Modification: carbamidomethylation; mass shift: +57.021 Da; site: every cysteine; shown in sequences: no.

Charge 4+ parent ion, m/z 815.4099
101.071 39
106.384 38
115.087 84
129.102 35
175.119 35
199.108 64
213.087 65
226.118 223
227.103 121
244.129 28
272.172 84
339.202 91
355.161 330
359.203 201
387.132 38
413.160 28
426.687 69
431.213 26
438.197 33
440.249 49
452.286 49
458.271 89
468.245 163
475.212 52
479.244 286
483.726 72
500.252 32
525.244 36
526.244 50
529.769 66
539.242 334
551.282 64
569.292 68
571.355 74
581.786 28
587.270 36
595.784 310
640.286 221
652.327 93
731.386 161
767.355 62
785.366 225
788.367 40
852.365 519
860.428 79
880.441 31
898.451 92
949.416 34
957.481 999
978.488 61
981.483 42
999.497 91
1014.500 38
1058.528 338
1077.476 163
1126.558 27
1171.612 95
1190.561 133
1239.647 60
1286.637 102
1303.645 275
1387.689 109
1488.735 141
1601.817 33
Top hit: M(ox)QHLNPDPQLIPEQITTDITPECLVSPR (almost certain, 99%)
PTMs: oxidation on M1; Molecular formula: C140H228N38O47S2; Calculated monoisotopic mass: 3257.6060 Da; Mass error: +1.4 ppm; Backbone bonds with an ion: 22 of 27; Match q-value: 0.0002; Precursor neutral mass: 3257.610 Da
Assigned peaks: y1 = 175.119; y2 = 272.172; y3 = 359.203; y4 = 458.271; y5 = 571.355; y6 = 731.386; y7 = 860.428; y8 = 957.481; y8(2+) = 479.244; y9 = 1058.528; y9(2+) = 529.769; y10 = 1171.612; y11 = 1286.637; y12 = 1387.689; y13 = 1488.735; y14 = 1601.817; y17(2+) = 978.488; b3 = 413.160; b4 = 526.244; b5 = 640.286; b7 = 852.365; b7(2+) = 426.687; b8 = 949.416; b8(2+) = 475.212; b9 = 1077.476; b9(2+) = 539.242; b10 = 1190.561; b10(2+) = 595.784; b11 = 1303.645; b11(2+) = 652.327; b7-64 = 788.367; b10-64 = 1126.558; b10-17(2+) = 587.270; b11-64 = 1239.647; internal TP = 199.108; internal PD = 213.087; internal PQ = 226.118; internal PE = 227.103; internal PQL = 339.202; internal PEQ = 355.161; internal PEC = 387.132; internal ITTD = 431.213; internal PDPQ = 438.197; internal PQLI = 452.286; internal IPEQ = 468.245; internal PDPQL = 551.282; internal PEQIT = 569.292; imm(Q) = 101.071

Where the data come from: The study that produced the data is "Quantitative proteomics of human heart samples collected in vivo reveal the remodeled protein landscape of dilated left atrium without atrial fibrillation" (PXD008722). Derived from Homo sapiens. Conditions of this sample: material: right atrium biopsy; clinical group: mitral valve regurgitation; fraction: 9. enzyme=trypsin. Tandem mass spectra were obtained on Q Exactive by means of HCD fragmentation.